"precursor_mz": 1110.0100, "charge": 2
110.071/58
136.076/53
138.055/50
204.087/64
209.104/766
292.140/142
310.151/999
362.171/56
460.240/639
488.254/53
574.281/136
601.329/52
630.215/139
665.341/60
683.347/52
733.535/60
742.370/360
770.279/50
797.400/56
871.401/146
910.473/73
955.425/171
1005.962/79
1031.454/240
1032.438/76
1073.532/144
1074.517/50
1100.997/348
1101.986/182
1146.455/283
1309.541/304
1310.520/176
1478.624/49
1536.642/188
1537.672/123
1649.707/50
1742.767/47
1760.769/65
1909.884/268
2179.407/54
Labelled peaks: 310.151 -> b3; 209.104 -> b2; 460.240 -> y4; 742.370 -> y7; 1100.997 -> precursor-H2O^2; 1309.541 -> y11; 1146.455 -> y10; 1909.884 -> y16; 1031.454 -> y9; 1536.642 -> y13; 955.425 -> y16^2; 871.401 -> y8; 1073.532 -> b9; 292.140 -> b3-H2O; 574.281 -> y5; 1005.962 -> y17^2; 910.473 -> b8; 665.341 -> b6-H2O; 110.071 -> immonium H; 797.400 -> b7; 362.171 -> int TPY; 136.076 -> immonium Y; 683.347 -> b6; 601.329 -> int PYINI; 1742.767 -> b15-NH3
Call: AHTPYINIYN[Deamidated]C[Carbamidomethyl]EPANPSEK [99%]
Mods: deamidation on N10 and carbamidomethylation on C11 | Formula: C97H143N25O33S | Calculated monoisotopic mass: 2218.0001 Da | Mass error: +2.4 ppm | Share of listed intensity explained: 82% | Cleavages seen: 11 of 18 | Protein match: B-lymphocyte antigen CD20 (MS4A1, P11836) | Position in protein: 157-175 | Taxon: Homo sapiens | Residues the ladder does not order: A1-H2, P4-I6, P13-A14, P16-K19

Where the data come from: Origin (species): Homo sapiens. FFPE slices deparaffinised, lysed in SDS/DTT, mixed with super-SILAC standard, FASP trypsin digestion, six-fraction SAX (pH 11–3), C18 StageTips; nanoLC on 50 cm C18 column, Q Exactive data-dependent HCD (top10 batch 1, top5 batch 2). Conditions of this sample: material: formalin-fixed paraffin-embedded tumor tissue; clinical group: diffuse large B-cell lymphoma; mixed: patient tumor and super-SILAC cell line standard; extract: tryptic peptides, strong anion exchange fractionation. For digestion, trypsin was used. Fragmented by HCD.